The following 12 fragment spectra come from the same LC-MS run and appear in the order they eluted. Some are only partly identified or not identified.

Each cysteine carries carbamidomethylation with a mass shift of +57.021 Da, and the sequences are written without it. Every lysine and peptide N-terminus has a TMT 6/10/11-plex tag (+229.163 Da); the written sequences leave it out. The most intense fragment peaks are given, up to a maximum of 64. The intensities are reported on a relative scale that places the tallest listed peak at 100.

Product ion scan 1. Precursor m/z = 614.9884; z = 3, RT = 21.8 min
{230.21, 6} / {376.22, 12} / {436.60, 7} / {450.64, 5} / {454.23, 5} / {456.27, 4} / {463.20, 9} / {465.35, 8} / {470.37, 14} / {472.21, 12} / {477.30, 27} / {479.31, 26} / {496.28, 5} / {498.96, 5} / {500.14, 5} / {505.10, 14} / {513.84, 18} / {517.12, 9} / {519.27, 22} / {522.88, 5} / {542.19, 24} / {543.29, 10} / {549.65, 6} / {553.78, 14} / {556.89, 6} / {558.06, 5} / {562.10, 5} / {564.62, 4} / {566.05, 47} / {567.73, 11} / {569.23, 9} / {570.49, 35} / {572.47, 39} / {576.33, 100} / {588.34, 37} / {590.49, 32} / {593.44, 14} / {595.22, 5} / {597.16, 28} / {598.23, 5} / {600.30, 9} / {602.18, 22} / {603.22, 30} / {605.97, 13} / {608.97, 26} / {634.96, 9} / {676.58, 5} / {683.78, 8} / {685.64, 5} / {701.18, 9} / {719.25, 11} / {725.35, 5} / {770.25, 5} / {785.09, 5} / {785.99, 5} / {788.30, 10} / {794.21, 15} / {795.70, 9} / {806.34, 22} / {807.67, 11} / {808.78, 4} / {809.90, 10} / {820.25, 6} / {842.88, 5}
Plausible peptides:
1) RSS[Phospho]PYHSELTK, 80%
2) RS[Phospho]SPYHSELTK, 15%
The fragments leave the site open.
Labelled peaks (top candidate):
- 590.49: y3
- 477.30: y2
- 608.97: p-H2O 3+
- 542.19: b3-H3PO4
- 602.18: y8 2+
- 519.27: b6 2+
- 806.34: y5
- 513.84: b7-H3PO4 2+
- 553.78: y7 2+ or b7-H2O 2+
- 470.37: b6-H3PO4 2+
- 472.21: y6 2+
- 376.22: y1
- 719.25: y4 or b4-H2O
- 543.29: b3-H3PO4 13C
- 634.96: b9-H3PO4 2+
- 683.78: b9 2+

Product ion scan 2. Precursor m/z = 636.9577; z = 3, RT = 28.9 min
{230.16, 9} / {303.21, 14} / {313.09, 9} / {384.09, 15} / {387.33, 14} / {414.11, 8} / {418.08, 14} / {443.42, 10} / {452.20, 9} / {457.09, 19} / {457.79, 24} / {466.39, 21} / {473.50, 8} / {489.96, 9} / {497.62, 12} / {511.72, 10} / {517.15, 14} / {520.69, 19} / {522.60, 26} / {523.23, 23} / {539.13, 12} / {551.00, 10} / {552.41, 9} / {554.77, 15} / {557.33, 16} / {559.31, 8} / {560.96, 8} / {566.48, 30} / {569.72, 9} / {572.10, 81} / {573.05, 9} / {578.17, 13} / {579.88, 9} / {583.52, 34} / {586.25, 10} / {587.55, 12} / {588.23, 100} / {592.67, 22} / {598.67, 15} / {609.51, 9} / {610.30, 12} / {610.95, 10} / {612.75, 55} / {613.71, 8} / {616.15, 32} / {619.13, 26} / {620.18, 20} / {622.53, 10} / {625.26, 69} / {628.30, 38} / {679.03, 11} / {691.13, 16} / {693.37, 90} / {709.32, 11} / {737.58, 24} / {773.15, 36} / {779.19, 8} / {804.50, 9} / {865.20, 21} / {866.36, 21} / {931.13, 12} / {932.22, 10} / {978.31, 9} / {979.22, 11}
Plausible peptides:
1) SGSGM[Oxidation]S[Phospho]VISSSSVDQR, 30%
2) SGS[Phospho]GM[Oxidation]SVISSSSVDQR, 30%
3) S[Phospho]GSGM[Oxidation]SVISSSSVDQR, 30%
The fragments leave the site open.
Labelled peaks (top candidate):
- 566.48: b9 2+
- 418.08: y3
- 303.21: y2
- 586.25: y5-H2O
- 489.96: y9 2+
- 560.96: b10-H3PO4 2+

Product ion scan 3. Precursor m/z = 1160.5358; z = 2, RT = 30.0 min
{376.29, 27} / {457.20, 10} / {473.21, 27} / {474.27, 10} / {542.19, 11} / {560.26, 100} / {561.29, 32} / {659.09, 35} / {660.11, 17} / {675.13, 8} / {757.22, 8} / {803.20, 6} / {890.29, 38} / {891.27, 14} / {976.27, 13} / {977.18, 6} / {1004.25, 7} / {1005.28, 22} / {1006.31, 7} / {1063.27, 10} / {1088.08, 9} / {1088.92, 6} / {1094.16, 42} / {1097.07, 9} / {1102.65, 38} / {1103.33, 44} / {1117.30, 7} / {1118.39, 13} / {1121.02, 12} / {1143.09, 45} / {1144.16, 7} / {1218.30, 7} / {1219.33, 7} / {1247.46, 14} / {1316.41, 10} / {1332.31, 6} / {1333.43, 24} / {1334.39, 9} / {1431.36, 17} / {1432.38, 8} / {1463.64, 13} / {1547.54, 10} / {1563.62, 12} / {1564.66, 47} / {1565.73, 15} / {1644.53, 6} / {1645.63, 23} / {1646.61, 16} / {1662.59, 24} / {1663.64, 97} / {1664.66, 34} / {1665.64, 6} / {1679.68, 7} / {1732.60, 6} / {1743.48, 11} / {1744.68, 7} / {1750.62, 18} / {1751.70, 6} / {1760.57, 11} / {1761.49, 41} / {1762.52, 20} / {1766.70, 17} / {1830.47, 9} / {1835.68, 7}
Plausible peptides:
1) SAS[Phospho]SDTSEELNSQDSPK, 45%
2) S[Phospho]ASSDTSEELNSQDSPK, 40%
3) SASS[Phospho]DTSEELNSQDSPK, 15%
The fragments leave the site open.
Labelled peaks (top candidate):
- 560.26: y3
- 890.29: y6
- 659.09: b5-H3PO4
- 561.29: y3 13C
- 473.21: y2
- 376.29: y1
- 1662.59: b14-H3PO4
- 1645.63: b13
- 660.11: b5-H3PO4 13C
- 1646.61: b13 13C
- 891.27: y6 13C
- 976.27: b8-H3PO4
- 1563.62: y12
- 542.19: y3-H2O
- 1760.57: b14
- 457.20: b3-H3PO4
- 1547.54: b13-H3PO4
- 1316.41: b10
- 474.27: y2 13C
- 757.22: b5
- 1218.30: b10-H3PO4
- 1004.25: y7
- 1732.60: a14
- 803.20: y5
- 977.18: b8-H3PO4 13C

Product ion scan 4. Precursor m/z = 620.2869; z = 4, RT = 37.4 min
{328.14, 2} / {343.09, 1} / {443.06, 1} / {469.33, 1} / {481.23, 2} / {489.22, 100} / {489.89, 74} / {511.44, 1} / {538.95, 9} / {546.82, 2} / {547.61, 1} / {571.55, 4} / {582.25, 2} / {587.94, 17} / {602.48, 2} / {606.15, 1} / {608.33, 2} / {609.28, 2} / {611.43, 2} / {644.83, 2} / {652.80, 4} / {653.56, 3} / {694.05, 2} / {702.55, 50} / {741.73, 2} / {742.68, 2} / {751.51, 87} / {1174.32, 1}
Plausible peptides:
1) S[Phospho]RDDLYDPDDPRDLPHSR, 90%
Mods: phosphorylation on S1
Formula: C98[13C]4H158N30[15N]O39P
Error: +0.4 ppm
Matched intensity: 71%
Labelled peaks:
- 489.22: y8 2+
- 751.51: b10 2+
- 702.55: b10-H3PO4 2+
- 587.94: b7 2+
- 538.95: b7-H3PO4 2+
- 652.80: y11 2+
- 644.83: b9-H3PO4 2+

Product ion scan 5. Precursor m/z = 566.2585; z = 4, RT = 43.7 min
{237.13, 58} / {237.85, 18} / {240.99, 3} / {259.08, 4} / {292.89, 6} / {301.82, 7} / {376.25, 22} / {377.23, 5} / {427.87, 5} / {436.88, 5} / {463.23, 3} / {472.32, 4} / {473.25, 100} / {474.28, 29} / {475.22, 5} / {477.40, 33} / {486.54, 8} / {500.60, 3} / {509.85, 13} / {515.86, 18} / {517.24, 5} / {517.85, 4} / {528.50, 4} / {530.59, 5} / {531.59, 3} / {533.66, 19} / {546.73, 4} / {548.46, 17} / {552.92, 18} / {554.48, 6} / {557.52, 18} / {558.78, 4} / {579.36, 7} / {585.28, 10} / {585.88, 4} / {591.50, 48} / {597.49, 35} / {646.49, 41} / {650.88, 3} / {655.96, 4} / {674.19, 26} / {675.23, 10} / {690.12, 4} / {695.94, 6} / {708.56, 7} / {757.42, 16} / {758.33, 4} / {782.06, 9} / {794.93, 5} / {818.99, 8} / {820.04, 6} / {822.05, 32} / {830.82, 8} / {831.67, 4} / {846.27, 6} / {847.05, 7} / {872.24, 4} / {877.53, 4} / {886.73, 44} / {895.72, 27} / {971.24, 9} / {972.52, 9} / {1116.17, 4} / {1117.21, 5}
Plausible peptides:
1) EGEEPTVYS[Phospho]DDEEPK, 65%
2) EGEEPTVY[Phospho]SDDEEPK, 25%
The fragments leave the site open.
Labelled peaks (top candidate):
- 473.25: y2
- 237.13: y2 2+
- 646.49: y8 2+
- 477.40: b7-H2O 2+
- 822.05: b12-H2O 2+
- 474.28: y2 13C
- 895.72: b13 2+
- 674.19: b4
- 376.25: y1
- 515.86: y7-H3PO4 2+
- 757.42: b11-H2O 2+
- 675.23: b4 13C
- 585.28: y3-NH3
- 971.24: b7
- 782.06: b12-H3PO4 2+
- 486.54: b7 2+
- 830.82: b12 2+
- 695.94: y9 2+
- 377.23: y1 13C
- 794.93: y11 2+
- 517.24: a3
- 872.24: b6

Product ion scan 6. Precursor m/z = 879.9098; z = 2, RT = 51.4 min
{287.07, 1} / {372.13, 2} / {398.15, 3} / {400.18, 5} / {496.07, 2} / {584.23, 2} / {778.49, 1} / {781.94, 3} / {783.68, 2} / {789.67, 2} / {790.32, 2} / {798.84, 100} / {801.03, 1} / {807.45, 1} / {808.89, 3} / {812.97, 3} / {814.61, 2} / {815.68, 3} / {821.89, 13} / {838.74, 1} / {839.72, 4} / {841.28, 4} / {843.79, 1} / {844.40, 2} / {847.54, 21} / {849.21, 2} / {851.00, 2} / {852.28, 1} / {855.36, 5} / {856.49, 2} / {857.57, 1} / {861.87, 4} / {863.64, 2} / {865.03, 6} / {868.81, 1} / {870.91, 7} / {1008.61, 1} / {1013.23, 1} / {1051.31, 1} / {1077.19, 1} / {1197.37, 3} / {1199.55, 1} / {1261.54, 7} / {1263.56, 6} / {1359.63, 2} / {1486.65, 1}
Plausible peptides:
1) GLPSPYNM[Oxidation]SAPGS[Phospho]R, 90%
Mods: oxidation on M8 and phosphorylation on S13
Formula: C69[13C]4H117N19[15N]O26PS
Error: +2.3 ppm
Matched intensity: 15%
Labelled peaks:
- 870.91: p-H2O 2+
- 1261.54: y12-H3PO4
- 1263.56: b10
- 400.18: b2
- 398.15: y4-H3PO4
- 372.13: a2
- 584.23: b4
- 1359.63: y12
- 1486.65: b13-H3PO4

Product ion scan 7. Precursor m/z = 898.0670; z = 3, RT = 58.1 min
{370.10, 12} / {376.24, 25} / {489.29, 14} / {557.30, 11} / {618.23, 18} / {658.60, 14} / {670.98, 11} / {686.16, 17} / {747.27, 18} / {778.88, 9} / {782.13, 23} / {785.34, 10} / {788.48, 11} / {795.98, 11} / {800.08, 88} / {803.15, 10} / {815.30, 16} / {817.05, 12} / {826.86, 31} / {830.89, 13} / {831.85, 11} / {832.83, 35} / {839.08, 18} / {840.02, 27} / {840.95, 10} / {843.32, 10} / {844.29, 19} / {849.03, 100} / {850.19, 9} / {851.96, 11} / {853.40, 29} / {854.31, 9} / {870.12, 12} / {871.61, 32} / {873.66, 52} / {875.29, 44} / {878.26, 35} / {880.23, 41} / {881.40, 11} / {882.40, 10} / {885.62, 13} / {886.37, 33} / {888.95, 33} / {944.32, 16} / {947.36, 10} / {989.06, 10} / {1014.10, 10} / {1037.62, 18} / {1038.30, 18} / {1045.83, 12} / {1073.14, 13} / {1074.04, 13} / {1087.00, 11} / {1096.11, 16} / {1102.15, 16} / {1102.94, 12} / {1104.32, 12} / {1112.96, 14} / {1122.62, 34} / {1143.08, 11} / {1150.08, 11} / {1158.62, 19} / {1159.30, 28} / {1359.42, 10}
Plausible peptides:
1) AES[Phospho]SDSGAESEEEEAQEELK, 45%
2) AESS[Phospho]DSGAESEEEEAQEELK, 40%
3) AESSDS[Phospho]GAESEEEEAQEELK, 10%
The fragments leave the site open.
Labelled peaks (top candidate):
- 800.08: b13-H2O 2+
- 873.66: b14 2+
- 875.29: y5 or y13 2+
- 886.37: b6
- 1159.30: b19 2+
- 840.02: y12 2+
- 376.24: y1
- 618.23: y3
- 1037.62: b17 2+
- 747.27: y4
- 1102.15: b18 2+
- 489.29: y2
- 947.36: y15 2+
- 1014.10: b8
- 1359.42: b11
- 989.06: b17-H3PO4 2+

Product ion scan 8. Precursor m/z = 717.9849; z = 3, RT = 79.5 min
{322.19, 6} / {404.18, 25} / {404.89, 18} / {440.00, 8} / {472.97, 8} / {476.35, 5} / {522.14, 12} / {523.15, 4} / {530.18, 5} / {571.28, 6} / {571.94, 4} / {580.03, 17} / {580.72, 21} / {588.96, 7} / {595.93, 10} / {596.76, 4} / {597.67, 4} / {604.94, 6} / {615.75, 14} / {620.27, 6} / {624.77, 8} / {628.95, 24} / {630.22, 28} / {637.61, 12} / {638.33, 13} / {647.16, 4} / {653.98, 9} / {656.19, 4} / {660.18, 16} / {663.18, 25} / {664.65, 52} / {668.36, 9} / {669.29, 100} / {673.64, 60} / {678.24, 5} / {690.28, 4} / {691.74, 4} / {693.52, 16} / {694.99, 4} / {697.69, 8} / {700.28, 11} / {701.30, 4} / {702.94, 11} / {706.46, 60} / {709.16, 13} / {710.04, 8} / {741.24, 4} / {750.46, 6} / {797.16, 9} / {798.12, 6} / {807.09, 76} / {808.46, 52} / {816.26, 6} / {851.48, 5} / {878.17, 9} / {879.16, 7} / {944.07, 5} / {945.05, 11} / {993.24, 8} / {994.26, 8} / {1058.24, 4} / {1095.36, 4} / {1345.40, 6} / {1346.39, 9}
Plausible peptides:
1) TQS[Phospho]GNFNTDAPGMAEFR, 85%
2) T[Phospho]QSGNFNTDAPGMAEFR, 10%
The fragments leave the site open.
Mods: phosphorylation on S3
Formula: C85[13C]4H136N24[15N]O33PS
Error: +1.6 ppm
Matched intensity: 52%
Labelled peaks (top candidate):
- 669.29: y12-H2O 2+
- 807.09: b13-H2O 2+ or y7
- 673.64: b10 2+
- 664.65: b10-H2O 2+
- 404.18: y7 2+
- 628.95: b9-H2O 2+
- 580.72: b8 2+
- 637.61: b9 2+
- 522.14: y4
- 595.93: y11-H2O 2+
- 878.17: y8
- 797.16: b5
- 472.97: b6 2+
- 624.77: b10-H3PO4 2+
- 440.00: y8 2+
- 588.96: b9-H3PO4 2+
- 750.46: b12 2+
- 1345.40: b10
- 604.94: y11 2+
- 322.19: y2
- 571.28: b8-H2O 2+
- 678.24: y12 2+
- 851.48: b14 2+
- 523.15: y4 13C

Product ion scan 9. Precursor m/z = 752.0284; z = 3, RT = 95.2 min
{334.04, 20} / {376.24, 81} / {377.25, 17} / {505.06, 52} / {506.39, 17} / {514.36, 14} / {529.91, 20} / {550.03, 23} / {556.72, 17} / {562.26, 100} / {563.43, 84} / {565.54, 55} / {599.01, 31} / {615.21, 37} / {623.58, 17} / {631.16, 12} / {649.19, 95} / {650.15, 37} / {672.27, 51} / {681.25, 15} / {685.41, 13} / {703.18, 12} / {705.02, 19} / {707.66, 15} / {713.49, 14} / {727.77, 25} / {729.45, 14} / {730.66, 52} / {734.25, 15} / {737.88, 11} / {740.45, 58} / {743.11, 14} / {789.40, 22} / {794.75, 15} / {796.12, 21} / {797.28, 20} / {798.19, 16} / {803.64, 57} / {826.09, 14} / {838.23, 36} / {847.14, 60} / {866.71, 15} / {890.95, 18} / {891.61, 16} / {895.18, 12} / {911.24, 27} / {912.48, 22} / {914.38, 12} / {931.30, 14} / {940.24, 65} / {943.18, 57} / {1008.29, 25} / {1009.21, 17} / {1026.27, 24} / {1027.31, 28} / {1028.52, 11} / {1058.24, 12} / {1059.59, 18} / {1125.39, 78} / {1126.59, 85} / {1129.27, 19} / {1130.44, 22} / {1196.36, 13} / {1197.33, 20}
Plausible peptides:
1) SVS[Phospho]ENSLVAM[Oxidation]DFSGEK, 45%
2) S[Phospho]VSENSLVAM[Oxidation]DFSGEK, 40%
3) SVSENS[Phospho]LVAM[Oxidation]DFSGEK, 10%
The fragments leave the site open.
Labelled peaks (top candidate):
- 562.26: y3
- 649.19: y4
- 376.24: y1
- 1125.39: b8
- 940.24: b15 2+
- 847.14: b13 2+
- 803.64: b12 2+
- 565.54: y8 2+
- 505.06: y2
- 672.27: b10 2+
- 650.15: y4 13C
- 615.21: y9 2+
- 599.01: b9 2+
- 1027.31: b8-H3PO4
- 911.24: y6
- 1008.29: b7-H2O
- 1026.27: b7
- 796.12: y5
- 1129.27: y8
- 890.95: b15-H3PO4 2+
- 1009.21: b7-H2O 13C
- 377.25: y1 13C
- 514.36: b8-H3PO4 2+
- 826.09: b5 or b14-H3PO4 2+
- 1196.36: b9
- 1058.24: y7
- 895.18: b6-H2O
- 631.16: y4-H2O

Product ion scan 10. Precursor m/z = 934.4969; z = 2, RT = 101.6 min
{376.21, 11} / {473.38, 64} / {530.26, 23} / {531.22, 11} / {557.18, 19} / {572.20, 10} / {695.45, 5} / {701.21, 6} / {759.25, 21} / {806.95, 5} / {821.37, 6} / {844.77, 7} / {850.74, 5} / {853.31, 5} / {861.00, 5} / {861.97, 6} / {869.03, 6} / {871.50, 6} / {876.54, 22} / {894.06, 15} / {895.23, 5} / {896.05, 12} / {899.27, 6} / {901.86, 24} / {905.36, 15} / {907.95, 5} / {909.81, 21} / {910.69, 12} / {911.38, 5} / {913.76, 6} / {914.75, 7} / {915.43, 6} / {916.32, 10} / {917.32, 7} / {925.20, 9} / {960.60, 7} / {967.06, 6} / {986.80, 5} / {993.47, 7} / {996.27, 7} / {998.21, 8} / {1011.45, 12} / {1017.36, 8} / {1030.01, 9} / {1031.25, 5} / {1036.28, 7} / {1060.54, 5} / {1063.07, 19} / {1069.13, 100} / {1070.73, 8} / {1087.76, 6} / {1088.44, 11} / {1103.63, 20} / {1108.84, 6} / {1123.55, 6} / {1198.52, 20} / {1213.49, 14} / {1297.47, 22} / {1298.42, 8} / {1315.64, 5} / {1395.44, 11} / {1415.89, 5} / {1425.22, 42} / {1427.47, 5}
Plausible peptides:
1) LVDSDGS[Phospho]LAEVPK, 85%
2) LVDS[Phospho]DGSLAEVPK, 15%
The fragments leave the site open.
Mods: phosphorylation on S7
Formula: C73[13C]8H137N16[15N]2O29P
Error: +2.5 ppm
Matched intensity: 30%
Labelled peaks (top candidate):
- 473.38: y2
- 1297.47: b11-H3PO4
- 759.25: b5
- 1198.52: b10-H3PO4
- 557.18: b3
- 1213.49: y10-H3PO4
- 1011.45: y8-H3PO4
- 1395.44: b11
- 376.21: y1
- 572.20: y3
- 925.20: p-H2O 2+
- 998.21: b8-H3PO4
- 1298.42: b11-H3PO4 13C
- 701.21: y4
- 1427.47: y12-H3PO4

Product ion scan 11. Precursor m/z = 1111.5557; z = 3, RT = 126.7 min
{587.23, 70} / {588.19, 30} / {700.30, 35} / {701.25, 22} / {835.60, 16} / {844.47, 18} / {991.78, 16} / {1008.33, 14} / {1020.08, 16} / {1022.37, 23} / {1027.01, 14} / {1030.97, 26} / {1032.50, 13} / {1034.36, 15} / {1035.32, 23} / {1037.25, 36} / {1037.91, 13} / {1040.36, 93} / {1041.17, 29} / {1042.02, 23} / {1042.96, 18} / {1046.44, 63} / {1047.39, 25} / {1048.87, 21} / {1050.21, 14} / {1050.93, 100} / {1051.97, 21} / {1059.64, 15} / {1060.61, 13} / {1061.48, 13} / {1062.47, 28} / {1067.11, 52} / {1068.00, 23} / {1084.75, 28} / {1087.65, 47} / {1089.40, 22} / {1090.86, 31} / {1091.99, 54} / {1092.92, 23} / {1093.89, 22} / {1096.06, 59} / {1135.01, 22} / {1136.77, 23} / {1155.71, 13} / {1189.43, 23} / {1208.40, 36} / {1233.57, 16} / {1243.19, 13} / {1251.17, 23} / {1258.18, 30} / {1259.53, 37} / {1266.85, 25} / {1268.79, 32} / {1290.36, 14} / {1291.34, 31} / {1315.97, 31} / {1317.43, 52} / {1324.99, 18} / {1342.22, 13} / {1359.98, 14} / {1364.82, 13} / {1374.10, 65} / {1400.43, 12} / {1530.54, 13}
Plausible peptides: unknown

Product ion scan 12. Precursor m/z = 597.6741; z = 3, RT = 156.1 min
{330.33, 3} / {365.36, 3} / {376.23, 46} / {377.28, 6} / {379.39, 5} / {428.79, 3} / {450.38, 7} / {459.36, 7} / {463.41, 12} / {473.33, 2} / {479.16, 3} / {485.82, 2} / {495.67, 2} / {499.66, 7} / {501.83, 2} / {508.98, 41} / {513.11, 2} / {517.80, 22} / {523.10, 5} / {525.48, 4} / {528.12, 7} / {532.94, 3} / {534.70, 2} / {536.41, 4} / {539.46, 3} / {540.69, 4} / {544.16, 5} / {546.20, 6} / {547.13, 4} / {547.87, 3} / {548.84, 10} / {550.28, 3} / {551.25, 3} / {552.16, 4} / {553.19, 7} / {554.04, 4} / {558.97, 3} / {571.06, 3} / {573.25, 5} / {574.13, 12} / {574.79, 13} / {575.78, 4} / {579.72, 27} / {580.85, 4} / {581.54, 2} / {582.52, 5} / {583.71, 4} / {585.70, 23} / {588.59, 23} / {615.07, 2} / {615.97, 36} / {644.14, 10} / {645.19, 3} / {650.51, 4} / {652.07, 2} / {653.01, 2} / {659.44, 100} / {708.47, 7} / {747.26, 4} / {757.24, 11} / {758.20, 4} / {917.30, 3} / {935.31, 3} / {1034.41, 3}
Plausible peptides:
1) FLASVSTVLT[Phospho]SK, 45%
2) FIASVSTVLT[Phospho]SK, 45%
3) FLASVSTVLTS[Phospho]K, 10%
Labelled peaks (top candidate):
- 659.44: y4-H3PO4 or b11-H3PO4 2+
- 376.23: y1
- 508.98: b8-H2O 2+
- 615.97: y9 2+
- 517.80: b8 2+
- 574.79: b9 2+
- 463.41: y2
- 757.24: y4
- 644.14: y3
- 758.20: y4 13C
- 645.19: y3 13C

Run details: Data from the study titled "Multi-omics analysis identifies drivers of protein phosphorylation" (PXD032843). Sample organism: Mus musculus. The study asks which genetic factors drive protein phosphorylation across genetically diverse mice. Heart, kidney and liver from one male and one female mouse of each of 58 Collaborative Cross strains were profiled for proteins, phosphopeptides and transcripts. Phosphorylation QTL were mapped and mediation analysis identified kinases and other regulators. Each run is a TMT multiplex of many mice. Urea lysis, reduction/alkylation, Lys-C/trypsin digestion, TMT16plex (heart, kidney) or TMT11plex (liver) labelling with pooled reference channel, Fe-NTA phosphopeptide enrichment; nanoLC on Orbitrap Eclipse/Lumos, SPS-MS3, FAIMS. Recorded for this sample: strain: Collaborative Cross strains (mixed in multiplex); material: liver; treatment: fasted 6 hours; extract: Fe-NTA phosphopeptide enrichment; multiplexed samples: male and female mice of 58 Collaborative Cross strains plus pooled reference. The digesting enzyme was trypsin. Which fragmentation method? CID. Fragment m/z values are accurate only to about 0.5.